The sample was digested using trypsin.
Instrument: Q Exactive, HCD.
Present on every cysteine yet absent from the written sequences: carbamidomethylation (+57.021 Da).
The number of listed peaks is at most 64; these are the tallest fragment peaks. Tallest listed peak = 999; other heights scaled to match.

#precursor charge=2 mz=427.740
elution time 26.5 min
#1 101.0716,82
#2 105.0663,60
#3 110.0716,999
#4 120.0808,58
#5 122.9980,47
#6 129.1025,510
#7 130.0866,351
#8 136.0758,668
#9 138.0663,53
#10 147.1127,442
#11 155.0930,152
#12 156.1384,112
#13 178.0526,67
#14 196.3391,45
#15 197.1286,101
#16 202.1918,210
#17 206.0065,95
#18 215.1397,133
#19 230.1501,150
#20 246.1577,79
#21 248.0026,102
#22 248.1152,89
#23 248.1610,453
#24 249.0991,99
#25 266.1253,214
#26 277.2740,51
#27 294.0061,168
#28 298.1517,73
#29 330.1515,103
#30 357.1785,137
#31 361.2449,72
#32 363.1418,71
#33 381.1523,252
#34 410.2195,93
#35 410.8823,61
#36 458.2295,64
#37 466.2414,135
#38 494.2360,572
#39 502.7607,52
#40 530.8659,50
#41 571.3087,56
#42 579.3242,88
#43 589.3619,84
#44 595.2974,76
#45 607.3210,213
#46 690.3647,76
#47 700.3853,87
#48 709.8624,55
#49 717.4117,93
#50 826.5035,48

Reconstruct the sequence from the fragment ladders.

Precursor m/z 427.740 at 2+ works out to 853.465 Da neutral mass.

y series read C-terminus first; origin at water plus a proton (19.018):
y1 147.1127: +128.0949 = K
y2 248.1610: +101.0483 = T
y3 361.2449: +113.0839 = L/I
y5 589.3619: +228.1170 = possibly D + L/I, or E + V
y6 717.4117: +128.0498 = Q
Remainder from the last y ion to MH+: 137.06 = H

b ladder, read from the N-terminal end, beginning with a proton (1.007):
b2 266.1253: +265.1180 = possibly H + Q
b3 381.1523: +115.0270 = D
b4 494.2360: +113.0837 = L/I
b5 607.3210: +113.0850 = L/I
Remainder from the last b ion to MH+ minus water: 229.14 = possibly K + T

The matched peptide reads HQDLITK and has a calculated mass of 853.466 Da. The steps do not tell L from I, so the letters chosen there are not shown by the ladders.

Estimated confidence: very strong, 99%
Interpreted peaks: imm(H) 110.0716 | b4+ 494.2360 | y1-H2O+ 129.1025 | y2+ 248.1610 | y1+ 147.1127 | y1-NH3+ 130.0866 | b3+ 381.1523 | b2+ 266.1253 | b5+ 607.3210 | y2-H2O+ 230.1501 | int. QDL 357.1785 | a4+ 466.2414 | int. IT 215.1397 | int. IT-H2O 197.1286 | b2-NH3+ 249.0991 | y6+ 717.4117 | b2-H2O+ 248.1152 | a5+ 579.3242 | y6-NH3+ 700.3853 | y5+ 589.3619 | imm(Q) 101.0716 | b6-H2O+ 690.3647 | y3+ 361.2449 | b3-H2O+ 363.1418